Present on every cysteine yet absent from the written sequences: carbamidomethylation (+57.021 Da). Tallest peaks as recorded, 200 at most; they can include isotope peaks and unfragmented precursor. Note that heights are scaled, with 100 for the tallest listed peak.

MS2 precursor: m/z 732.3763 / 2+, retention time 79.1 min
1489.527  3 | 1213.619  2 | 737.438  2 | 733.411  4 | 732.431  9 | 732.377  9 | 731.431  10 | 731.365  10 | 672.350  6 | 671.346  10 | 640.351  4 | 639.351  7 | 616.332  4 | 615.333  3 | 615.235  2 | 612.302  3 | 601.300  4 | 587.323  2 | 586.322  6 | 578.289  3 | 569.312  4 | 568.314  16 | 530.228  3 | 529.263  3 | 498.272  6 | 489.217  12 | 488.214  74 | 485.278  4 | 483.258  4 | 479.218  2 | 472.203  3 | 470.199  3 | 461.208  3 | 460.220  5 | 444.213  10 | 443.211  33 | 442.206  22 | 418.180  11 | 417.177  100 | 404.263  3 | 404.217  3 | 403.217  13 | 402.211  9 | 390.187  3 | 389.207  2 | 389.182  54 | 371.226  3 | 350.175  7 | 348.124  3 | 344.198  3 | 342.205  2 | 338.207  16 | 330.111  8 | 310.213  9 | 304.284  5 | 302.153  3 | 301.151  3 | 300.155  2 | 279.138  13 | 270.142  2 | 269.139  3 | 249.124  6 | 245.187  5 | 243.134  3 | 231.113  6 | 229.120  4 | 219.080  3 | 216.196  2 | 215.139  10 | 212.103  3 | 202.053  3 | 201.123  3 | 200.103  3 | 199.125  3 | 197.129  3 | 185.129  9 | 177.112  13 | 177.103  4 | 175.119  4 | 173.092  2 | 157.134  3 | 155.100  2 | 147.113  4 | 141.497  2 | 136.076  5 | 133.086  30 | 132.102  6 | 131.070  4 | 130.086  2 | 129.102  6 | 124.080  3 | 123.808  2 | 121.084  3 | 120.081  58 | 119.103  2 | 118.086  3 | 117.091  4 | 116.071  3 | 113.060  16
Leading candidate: (pyro)-QLIFTAQTVEAM(ox)I
Probability: 99%
Modified residues: cyclisation to pyroglutamate on the N-terminus and oxidation on M12
Formula: C66H106N14O21S
Theoretical neutral mass: 1462.7378 Da
Error: +0.2 ppm
Matched intensity: 24%
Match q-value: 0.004
Observed mass: 1462.738 Da
Order taken from the database: Q1-I3, A6-T8
Peaks accounted for:
- y1, 132.102
- y2, 279.138
- y3, 350.175
- y4, 479.218
- y5, 578.289
- b3, 338.207
- b4, 485.278
- b5, 586.322
- y2-CH4SO, 215.139
- y4-H2O, 461.208
- y6-CH4SO, 615.333
- b5-H2O, 568.314
- b6-H2O, 639.351
- a2, 197.129
- a3, 310.213
- prec(2+), 732.377
- internal VEA, 300.155
- internal TAQ, 301.151
- internal EAM(ox)-H2O, 330.111
- internal EAM(ox), 348.124
- immonium F, 120.081
- immonium F iso1, 121.084
- b5-H2O iso1, 569.312
- b5 iso1, 587.323
- b6-H2O iso1, 640.351

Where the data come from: The peptides come from proteins digested with trypsin. For these measurements the instrument was Orbitrap Exploris 480 and fragmentation was done by HCD.